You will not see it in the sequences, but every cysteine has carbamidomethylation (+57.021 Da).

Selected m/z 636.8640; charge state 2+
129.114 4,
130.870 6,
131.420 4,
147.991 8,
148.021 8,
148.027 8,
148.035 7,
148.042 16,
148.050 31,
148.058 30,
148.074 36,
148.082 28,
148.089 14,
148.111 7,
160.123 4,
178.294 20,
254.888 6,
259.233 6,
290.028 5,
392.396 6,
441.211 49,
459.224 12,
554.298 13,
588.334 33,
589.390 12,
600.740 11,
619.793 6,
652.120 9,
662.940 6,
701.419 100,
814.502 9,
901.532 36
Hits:
* [Gln->pyro-Glu]-QFISILEAGIAK [0.90]
PTMs: cyclisation to pyroglutamate on the N-terminus; Chemical formula: C60H97N13O17; Intensity explained: 46%; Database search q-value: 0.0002; Measured neutral mass: 1271.713 Da; Order taken from the database: Q1-I3, E7-K12
Annotation: b4-H2O = 441.211, b4 = 459.224, b5-H2O = 554.298, y6 = 588.334, y7 = 701.419, y8 = 814.502, y9 = 901.532

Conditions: Proteolysis was carried out with trypsin. The experiment used Orbitrap Fusion Lumos as its mass spectrometer. These are deconvoluted peaks, so an ion of higher charge, the precursor included, can appear at its 1+ m/z.